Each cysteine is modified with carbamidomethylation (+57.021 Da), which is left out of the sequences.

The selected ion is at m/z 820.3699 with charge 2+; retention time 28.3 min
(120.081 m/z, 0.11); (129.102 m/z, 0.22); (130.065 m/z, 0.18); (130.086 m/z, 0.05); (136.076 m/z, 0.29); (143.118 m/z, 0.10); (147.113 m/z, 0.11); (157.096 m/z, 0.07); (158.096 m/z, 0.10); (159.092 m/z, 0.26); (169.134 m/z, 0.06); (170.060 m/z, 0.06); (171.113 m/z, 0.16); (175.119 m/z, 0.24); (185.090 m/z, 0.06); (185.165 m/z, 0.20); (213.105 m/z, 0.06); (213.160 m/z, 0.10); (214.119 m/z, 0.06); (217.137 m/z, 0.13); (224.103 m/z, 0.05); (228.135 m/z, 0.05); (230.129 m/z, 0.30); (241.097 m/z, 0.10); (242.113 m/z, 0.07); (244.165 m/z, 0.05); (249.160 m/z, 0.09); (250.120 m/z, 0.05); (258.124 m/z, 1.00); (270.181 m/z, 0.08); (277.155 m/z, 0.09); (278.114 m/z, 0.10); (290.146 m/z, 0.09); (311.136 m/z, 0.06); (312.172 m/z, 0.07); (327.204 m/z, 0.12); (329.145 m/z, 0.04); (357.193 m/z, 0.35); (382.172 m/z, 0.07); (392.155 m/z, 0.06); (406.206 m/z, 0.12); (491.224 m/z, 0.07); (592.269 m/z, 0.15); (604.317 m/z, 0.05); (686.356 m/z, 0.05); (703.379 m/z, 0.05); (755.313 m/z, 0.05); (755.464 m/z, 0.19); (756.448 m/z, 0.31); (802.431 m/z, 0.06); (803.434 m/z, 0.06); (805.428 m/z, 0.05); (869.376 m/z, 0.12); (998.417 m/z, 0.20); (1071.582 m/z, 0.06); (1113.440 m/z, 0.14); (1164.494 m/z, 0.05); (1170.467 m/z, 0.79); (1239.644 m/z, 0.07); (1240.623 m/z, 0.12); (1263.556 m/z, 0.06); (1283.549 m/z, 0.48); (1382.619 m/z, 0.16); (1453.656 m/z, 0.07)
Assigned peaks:
| m/z | ion |
|---|---|
| 136.076 | Imm-Y |
| 143.118 | AV-CO internal |
| 159.092 | Imm-W |
| 171.113 | AV internal |
| 175.119 | y1 |
| 185.165 | VI-CO internal |
| 213.160 | VI internal |
| 230.129 | a2 |
| 250.120 | NY-CO internal |
| 258.124 | b2 |
| 270.181 | VIG internal |
| 278.114 | NY internal |
| 357.193 | b3 |
| 406.206 | y4 |
| 592.269 | y6 |
| 869.376 | y8 |
| 998.417 | y9 |
| 1113.440 | y10 |
| 1170.467 | y11 |
| 1283.549 | y12 |
| 1382.619 | y13 |
| 1453.656 | y14 |
Plausible peptides:
- WAVIGDENYGEGSSR (0.99)
Modified residues: none
Precursor mass error: -1.3 ppm
Backbone bonds with an ion: 10 of 14
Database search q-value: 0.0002
From protein: Aconitate hydratase, mitochondrial (ACO2, Q8AYI3)
Location: 659-673
Residues whose order the peaks leave open: N8-Y9, G10-E11, G12-S14

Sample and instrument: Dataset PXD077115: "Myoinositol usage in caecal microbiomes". Species of origin: Gallus gallus. The sample: material: enrichment culture cell pellet from caecal digesta; treatment: 13C-labelled myo-inositol, 1 mM; dose: 1 mM; time: 8 hour incubation; medium: anaerobic minimal medium, 39 °C. Peptides were produced with trypsin as the protease. Instrument: Q Exactive HF (fragmentation by HCD).